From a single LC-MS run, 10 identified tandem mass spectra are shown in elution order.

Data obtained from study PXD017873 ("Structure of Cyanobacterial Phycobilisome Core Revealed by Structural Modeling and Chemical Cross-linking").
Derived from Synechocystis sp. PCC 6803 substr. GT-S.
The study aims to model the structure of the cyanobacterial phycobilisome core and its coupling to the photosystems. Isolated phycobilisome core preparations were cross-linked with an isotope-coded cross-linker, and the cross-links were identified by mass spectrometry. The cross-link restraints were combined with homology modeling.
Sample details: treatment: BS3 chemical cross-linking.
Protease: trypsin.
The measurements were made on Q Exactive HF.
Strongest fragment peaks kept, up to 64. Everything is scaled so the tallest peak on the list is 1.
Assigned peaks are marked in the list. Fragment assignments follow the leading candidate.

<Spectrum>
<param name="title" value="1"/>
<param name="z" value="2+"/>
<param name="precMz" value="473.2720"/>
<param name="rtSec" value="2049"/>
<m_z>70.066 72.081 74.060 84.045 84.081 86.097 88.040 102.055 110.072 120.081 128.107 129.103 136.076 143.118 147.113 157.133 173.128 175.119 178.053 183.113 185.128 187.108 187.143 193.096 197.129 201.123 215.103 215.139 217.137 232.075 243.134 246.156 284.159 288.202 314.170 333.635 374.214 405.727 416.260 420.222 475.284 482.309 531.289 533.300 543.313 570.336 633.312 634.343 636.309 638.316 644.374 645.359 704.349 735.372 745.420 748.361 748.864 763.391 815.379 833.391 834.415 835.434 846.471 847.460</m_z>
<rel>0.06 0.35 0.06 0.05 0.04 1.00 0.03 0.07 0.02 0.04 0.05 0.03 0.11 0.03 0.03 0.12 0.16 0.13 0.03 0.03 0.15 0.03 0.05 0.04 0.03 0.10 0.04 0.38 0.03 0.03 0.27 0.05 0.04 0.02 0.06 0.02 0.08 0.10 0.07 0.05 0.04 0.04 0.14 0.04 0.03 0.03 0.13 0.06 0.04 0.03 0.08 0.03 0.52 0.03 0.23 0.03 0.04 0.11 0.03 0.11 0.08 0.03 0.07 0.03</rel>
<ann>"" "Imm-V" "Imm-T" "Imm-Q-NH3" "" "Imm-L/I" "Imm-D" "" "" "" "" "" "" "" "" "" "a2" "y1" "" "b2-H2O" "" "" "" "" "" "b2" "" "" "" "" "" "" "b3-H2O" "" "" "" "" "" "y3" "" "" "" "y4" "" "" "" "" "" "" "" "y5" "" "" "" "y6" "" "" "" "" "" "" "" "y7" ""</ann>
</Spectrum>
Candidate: VTTLDLQR
Confidence: 99%

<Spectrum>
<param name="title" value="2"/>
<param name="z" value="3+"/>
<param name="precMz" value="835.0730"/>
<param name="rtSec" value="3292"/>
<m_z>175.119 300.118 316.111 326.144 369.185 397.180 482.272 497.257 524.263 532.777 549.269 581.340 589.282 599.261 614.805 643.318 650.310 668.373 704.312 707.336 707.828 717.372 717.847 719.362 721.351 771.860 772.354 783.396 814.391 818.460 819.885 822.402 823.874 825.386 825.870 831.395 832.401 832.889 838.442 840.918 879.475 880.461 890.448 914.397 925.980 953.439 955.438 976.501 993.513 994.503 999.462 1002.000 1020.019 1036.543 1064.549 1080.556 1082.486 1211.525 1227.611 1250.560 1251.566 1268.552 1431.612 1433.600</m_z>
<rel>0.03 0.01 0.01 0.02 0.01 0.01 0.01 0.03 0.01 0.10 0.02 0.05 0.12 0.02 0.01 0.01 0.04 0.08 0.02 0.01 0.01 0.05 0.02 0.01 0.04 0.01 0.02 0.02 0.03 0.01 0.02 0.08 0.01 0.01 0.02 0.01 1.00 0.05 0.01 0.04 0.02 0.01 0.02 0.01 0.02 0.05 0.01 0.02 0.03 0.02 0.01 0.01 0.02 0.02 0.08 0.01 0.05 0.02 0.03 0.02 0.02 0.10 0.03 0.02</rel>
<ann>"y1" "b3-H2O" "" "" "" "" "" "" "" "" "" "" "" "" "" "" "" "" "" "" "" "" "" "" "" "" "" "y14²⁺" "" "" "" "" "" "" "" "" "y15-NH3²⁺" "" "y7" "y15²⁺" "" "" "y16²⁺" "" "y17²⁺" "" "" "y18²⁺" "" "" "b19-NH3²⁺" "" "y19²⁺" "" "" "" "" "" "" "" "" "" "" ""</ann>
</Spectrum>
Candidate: SETFSTAVDGQSNVEIHVLQGER
Confidence: 90%

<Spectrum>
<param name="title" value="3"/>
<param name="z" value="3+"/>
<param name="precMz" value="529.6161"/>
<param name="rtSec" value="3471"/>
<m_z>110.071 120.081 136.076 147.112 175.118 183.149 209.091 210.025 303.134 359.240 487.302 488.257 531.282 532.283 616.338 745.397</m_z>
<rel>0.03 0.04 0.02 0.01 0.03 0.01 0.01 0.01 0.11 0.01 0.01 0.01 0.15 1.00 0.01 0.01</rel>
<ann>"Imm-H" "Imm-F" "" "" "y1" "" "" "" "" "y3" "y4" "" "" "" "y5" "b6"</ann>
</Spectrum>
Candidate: FFLHISPEEQLAR
Confidence: 90%

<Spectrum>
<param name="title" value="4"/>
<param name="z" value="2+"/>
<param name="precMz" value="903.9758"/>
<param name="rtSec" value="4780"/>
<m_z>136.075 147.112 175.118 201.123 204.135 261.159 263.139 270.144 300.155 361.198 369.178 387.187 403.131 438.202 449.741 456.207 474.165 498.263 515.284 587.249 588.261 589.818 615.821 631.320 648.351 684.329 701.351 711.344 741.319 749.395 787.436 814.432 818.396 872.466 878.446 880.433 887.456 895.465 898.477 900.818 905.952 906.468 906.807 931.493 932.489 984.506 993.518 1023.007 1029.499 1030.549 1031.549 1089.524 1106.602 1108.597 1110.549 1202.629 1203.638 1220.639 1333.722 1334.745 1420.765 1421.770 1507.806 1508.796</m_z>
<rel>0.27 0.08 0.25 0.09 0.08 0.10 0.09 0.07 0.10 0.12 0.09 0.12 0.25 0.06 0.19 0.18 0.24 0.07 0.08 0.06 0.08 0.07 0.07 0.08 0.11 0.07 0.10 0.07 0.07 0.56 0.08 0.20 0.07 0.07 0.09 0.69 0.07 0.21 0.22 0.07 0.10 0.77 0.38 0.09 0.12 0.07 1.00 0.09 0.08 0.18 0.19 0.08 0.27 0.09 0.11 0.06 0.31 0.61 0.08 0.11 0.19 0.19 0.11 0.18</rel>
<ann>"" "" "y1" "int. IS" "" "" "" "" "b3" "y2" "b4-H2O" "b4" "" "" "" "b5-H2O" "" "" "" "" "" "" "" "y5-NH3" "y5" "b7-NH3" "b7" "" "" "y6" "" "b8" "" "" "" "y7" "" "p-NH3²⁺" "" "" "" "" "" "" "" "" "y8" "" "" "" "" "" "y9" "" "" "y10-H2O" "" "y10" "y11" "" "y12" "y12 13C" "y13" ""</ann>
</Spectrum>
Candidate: ADISSLNILMTSTVWR
Confidence: 99%

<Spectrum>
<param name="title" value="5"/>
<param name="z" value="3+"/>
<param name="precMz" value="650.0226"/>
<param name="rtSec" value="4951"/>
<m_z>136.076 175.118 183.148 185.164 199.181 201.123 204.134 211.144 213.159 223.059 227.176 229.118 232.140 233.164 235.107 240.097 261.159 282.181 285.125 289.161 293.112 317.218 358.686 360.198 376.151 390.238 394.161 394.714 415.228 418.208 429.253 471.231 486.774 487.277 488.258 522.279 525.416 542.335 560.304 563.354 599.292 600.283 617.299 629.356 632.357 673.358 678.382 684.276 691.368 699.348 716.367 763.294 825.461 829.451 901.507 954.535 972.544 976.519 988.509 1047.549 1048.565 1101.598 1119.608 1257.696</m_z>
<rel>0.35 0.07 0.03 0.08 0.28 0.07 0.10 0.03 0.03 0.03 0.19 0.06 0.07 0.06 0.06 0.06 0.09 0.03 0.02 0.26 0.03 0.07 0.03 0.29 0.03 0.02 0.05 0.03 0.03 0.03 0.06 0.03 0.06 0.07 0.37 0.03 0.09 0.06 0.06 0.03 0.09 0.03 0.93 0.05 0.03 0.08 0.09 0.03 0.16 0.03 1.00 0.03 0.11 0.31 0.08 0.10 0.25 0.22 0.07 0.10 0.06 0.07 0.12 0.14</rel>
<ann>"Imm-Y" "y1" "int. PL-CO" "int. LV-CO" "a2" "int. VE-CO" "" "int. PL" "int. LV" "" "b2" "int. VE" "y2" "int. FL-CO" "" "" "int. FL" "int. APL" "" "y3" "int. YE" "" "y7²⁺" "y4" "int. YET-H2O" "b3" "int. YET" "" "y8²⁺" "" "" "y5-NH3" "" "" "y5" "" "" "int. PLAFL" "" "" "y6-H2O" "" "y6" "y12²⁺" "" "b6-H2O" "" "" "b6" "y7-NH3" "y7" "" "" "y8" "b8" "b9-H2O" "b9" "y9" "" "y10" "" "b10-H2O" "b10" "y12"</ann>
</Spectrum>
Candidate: LLYETAPLAFLVEQAGGR
Confidence: 99%

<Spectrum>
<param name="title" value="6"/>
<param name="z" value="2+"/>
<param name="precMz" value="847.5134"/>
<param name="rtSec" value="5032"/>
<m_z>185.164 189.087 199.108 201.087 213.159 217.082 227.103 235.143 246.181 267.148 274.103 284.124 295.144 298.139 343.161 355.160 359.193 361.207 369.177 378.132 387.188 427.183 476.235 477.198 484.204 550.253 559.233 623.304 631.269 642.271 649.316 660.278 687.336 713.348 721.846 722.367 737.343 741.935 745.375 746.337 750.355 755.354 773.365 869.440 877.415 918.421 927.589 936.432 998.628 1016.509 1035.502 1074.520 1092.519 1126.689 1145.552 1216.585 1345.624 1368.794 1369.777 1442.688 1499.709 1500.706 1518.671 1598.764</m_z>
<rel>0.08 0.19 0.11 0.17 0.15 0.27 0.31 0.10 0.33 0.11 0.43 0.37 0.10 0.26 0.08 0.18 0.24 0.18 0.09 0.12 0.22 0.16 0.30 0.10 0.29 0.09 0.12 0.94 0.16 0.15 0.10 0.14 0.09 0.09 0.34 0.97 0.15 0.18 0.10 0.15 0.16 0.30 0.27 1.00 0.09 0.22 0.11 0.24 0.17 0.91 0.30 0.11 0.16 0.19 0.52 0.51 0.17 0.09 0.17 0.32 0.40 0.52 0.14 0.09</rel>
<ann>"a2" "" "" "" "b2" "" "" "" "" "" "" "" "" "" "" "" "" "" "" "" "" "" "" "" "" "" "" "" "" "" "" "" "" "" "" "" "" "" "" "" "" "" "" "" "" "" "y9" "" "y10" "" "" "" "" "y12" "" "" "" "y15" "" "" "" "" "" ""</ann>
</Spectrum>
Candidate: IVINGAGAAGLAIAELLK
Confidence: 90%

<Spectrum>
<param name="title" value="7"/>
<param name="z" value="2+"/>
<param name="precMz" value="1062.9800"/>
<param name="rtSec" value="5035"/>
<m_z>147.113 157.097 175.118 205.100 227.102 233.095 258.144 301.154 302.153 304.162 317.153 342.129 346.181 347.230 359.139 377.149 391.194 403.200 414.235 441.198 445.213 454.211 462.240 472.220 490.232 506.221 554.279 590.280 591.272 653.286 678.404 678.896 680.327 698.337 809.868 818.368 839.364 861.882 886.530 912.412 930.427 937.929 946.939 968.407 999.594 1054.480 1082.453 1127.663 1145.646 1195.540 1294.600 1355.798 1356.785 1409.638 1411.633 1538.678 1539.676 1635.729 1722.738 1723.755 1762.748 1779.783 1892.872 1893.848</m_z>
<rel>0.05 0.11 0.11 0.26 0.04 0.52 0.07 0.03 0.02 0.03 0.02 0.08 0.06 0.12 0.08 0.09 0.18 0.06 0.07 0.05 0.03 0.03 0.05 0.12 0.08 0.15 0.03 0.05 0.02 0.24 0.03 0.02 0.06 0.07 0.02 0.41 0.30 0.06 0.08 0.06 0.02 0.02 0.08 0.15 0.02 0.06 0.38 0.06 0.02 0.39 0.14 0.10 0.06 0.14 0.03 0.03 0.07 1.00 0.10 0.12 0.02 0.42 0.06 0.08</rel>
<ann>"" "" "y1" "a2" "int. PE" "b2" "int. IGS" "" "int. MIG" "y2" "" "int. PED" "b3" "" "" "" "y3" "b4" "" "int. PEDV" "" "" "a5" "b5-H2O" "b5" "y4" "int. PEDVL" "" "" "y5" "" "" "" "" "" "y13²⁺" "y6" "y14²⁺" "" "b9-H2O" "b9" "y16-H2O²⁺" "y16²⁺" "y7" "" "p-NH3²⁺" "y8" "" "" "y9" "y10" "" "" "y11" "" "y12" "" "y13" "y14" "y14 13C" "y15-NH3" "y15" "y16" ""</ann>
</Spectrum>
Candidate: TMIGSPEDVLNEWFDSER
Confidence: 99%

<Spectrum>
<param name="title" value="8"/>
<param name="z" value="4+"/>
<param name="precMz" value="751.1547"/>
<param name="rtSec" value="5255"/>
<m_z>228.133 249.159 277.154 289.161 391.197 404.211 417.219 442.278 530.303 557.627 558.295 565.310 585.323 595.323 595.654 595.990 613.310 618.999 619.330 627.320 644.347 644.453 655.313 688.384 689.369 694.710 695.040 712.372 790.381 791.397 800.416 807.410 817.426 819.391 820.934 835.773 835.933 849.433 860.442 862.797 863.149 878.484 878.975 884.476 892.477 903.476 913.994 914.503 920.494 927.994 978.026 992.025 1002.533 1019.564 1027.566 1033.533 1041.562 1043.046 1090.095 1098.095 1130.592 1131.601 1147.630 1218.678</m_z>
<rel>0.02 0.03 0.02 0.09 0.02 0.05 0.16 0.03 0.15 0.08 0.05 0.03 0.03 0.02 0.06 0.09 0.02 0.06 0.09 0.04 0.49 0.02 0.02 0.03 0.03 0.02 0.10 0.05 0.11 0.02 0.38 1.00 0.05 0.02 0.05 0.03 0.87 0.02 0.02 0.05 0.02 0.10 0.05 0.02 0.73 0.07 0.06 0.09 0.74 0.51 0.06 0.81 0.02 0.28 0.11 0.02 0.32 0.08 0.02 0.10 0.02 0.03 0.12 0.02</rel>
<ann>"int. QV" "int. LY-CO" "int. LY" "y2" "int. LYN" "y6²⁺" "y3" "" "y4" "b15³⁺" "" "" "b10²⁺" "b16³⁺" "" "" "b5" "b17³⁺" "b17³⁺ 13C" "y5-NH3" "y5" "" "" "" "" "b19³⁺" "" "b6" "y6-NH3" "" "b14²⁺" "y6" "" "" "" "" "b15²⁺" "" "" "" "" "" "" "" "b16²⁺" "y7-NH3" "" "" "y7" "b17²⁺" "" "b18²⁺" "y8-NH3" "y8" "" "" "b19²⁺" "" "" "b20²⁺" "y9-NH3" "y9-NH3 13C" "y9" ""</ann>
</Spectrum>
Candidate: RAQEQVLSTRPFADALAQVLYNLQNR
Confidence: 99%

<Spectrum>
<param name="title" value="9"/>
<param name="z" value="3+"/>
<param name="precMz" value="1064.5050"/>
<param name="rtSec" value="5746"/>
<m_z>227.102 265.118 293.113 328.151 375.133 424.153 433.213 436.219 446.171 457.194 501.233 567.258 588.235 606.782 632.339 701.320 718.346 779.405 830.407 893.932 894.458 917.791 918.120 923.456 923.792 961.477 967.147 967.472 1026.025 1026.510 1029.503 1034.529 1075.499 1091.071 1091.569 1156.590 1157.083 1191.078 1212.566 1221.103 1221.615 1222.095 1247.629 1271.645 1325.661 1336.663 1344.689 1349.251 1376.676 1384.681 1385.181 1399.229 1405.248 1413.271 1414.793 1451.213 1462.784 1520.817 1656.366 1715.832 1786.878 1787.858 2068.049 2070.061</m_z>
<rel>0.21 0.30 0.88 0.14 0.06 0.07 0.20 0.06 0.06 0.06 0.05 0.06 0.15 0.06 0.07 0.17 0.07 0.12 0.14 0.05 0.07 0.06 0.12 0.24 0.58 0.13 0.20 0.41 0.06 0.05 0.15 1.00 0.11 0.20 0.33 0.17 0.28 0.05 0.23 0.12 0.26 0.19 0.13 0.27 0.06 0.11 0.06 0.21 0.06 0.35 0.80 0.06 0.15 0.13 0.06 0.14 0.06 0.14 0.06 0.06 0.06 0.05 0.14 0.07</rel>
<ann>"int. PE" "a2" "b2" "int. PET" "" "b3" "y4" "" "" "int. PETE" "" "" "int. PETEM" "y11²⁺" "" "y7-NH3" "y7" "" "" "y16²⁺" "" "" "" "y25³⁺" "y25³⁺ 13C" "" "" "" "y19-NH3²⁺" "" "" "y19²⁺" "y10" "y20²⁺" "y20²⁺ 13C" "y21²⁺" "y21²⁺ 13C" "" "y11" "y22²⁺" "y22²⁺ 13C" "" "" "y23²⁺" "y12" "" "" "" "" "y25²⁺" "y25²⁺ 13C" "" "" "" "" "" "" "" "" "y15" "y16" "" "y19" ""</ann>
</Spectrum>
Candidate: YEMPETEMLPAIAYNLIHDELGLDGNSR
Confidence: 99%

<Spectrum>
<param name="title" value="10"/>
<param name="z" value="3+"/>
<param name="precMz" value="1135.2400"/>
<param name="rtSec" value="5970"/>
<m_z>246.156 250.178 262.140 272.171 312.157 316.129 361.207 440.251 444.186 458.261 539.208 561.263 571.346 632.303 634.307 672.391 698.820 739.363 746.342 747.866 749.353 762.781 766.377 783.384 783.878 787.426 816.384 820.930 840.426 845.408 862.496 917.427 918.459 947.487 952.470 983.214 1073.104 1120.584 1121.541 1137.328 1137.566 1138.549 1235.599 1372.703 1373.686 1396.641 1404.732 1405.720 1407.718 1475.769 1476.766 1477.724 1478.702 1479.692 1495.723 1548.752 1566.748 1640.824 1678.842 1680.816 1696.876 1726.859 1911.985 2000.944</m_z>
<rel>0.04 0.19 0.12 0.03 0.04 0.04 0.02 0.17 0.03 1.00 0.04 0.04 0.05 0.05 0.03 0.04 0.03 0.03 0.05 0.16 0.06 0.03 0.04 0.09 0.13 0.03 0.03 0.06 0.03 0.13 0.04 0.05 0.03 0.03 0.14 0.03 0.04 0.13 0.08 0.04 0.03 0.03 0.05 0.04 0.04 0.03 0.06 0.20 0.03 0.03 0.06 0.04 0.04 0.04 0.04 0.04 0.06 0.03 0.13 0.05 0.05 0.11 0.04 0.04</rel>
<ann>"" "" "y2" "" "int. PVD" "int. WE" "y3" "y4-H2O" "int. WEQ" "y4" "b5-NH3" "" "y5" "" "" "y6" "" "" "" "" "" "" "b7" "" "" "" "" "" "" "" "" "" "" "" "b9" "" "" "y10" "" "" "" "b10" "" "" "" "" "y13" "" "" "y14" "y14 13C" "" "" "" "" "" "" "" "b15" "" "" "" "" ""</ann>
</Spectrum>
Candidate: QPENSPLSVWEQVAISYAGLNGYIDTIPVDK
Confidence: 90%